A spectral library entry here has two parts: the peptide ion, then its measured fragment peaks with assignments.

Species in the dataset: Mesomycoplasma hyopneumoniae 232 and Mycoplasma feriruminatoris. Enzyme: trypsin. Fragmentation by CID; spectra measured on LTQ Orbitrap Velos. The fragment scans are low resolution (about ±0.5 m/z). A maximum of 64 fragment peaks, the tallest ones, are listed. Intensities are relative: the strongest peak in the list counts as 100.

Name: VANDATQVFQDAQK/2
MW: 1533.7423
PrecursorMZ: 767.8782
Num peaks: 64
301.14 4
346.16 6 y3
355.20 5
400.21 5 b4
426.16 3
438.15 3
443.26 4
454.28 4 b5-NH3
461.18 21 y4
462.24 4 y4 13C
471.20 4 b5
537.16 5
554.24 6 b6-H2O
555.23 5
571.29 5 y5-H2O
572.22 11 b6
589.27 24 y5
590.22 6 y5 13C
594.25 3
629.27 3
648.43 4
665.39 10
666.27 4
674.07 16 y12-H2O²⁺
682.50 11
683.32 11
700.34 10 b7
701.37 5 b7 13C
709.44 5
714.63 3
718.42 8
719.35 6
732.54 3
736.36 100 y6
737.35 29 y6 13C
781.39 6 b8-H2O
782.37 13 b8-NH3
783.32 4 b8-NH3 13C
799.41 11 b8
800.41 4 b8 13C
835.41 49 y7
836.43 13 y7 13C
928.52 4 b9-H2O
929.45 5 b9-NH3
945.56 3 y8-H2O
946.44 16 b9
947.46 6 b9 13C
963.47 30 y8
964.47 11 y8 13C
1029.49 3
1057.53 5 b10-NH3
1064.52 37 y9
1065.55 15 y9 13C
1074.55 7 b10
1075.52 4 b10 13C
1117.60 3 y10-H2O
1135.55 11 y10
1136.61 4 y10 13C
1189.60 3 b11
1250.61 6 y11
1251.62 3 y11 13C
1260.72 3 b12
1388.58 6 b13
1389.65 4 b13 13C
Assignment confidence: confident

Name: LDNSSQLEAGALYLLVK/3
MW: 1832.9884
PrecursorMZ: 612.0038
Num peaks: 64
246.19 12 y2
267.06 9
354.97 23
356.07 23
357.08 20
359.29 13 y3
430.02 9
435.36 10 b8-H2O²⁺
437.21 15
444.27 14 b8²⁺
460.79 13
461.94 9
470.91 18 b9-H2O²⁺
472.43 27 y4
474.41 17 y9²⁺
479.80 20 b9²⁺
499.34 18 b10-H2O²⁺ or b5-H2O
508.25 34 b10²⁺
517.55 11
529.01 9
530.10 10
532.18 19
535.26 10
543.94 23 b11²⁺
553.61 11
567.18 37
568.16 11
575.69 11
584.31 20
628.25 10 b6-NH3
635.45 100 y5
636.38 24 y5 13C
645.28 13 b6
655.40 86
656.47 27
682.04 32 b13²⁺
690.63 20
729.48 10 b14-H2O²⁺
730.44 10 a7 or y6-H2O
738.54 58 b14²⁺
741.40 9 b7-NH3
747.04 14
748.48 83 y6
749.63 18 y6 13C
758.35 16 b7
759.41 9 b7 13C
785.75 13
795.05 75 b15²⁺
795.99 10
803.76 12 y15²⁺
819.48 26 y7
820.63 13 y7 13C
844.73 45 b16²⁺
852.35 9
870.34 9
876.58 80 y8
877.60 22 y8 13C
887.46 22 b8
926.47 12
947.65 26 y9
948.67 16 y9 13C
1015.55 19 b10
1086.52 24 b11
1199.67 12 b12
Assignment confidence: confident

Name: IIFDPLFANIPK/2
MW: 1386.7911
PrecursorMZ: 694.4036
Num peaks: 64
199.06 9 a2
226.14 2 y2-H2O
227.11 14 b2
244.12 14 y2
245.06 3
329.19 4
333.31 2
374.19 5 b3
376.21 3
418.28 3
450.40 30 y8²⁺
471.22 4
489.24 19 b4
490.32 3 b4 13C
507.93 2 y9²⁺
542.25 12 y5
543.29 2 y5 13C
580.65 3
581.47 12 y10²⁺
584.38 2
586.43 2 b5
615.62 2
620.49 2
626.25 2
629.38 4
638.07 10 y11²⁺
643.44 2
649.61 2
655.28 4
656.38 4
658.34 2
663.03 2
734.61 2
744.30 2
752.36 2
769.59 2
795.87 2
802.58 5 y7
803.66 3 y7 13C
806.56 2
816.23 2
845.92 2
846.61 5 b7
847.58 4 b7 13C
851.44 2
862.16 2
875.62 3
882.48 2 y8-NH3
899.58 86 y8
900.58 38 y8 13C
905.15 3
917.64 6 b8
918.56 6
919.46 2
1014.59 29 y9
1015.58 15 y9 13C
1031.59 4 b9
1127.68 5 b10-NH3
1128.66 2 b10-NH3 13C
1144.69 25 b10
1145.65 16 b10 13C
1161.67 100 y10
1162.68 54 y10 13C
1275.74 2
Assignment confidence: confident